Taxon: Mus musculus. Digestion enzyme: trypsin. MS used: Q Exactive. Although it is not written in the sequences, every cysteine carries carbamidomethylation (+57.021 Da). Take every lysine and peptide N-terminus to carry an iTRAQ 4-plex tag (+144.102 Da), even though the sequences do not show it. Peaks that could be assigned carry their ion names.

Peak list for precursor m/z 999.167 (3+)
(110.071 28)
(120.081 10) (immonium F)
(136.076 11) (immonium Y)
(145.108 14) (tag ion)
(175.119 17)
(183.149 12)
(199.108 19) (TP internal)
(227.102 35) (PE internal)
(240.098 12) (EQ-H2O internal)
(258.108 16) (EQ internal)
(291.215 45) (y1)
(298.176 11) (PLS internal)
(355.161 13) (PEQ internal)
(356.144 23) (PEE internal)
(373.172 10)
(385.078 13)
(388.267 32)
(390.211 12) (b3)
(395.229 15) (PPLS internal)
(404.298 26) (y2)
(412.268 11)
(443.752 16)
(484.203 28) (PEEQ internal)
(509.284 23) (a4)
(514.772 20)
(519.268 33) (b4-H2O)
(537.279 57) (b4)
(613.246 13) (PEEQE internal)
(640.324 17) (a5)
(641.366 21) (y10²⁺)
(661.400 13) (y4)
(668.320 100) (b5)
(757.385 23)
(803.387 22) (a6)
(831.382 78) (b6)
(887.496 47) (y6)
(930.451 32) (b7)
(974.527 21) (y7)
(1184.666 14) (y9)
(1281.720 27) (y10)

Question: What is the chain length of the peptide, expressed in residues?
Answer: The peptide has 24 residues.

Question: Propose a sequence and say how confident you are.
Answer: GTSFMYVPEEQEATPPLSPEQEIK
Probability correct: 99%

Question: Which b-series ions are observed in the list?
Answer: b3, b4, b5, b6 and b7.

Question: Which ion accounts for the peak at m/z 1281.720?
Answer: It is y10 at m/z 1281.720: the last 10 residues (PPLSPEQEIK), charge 1+.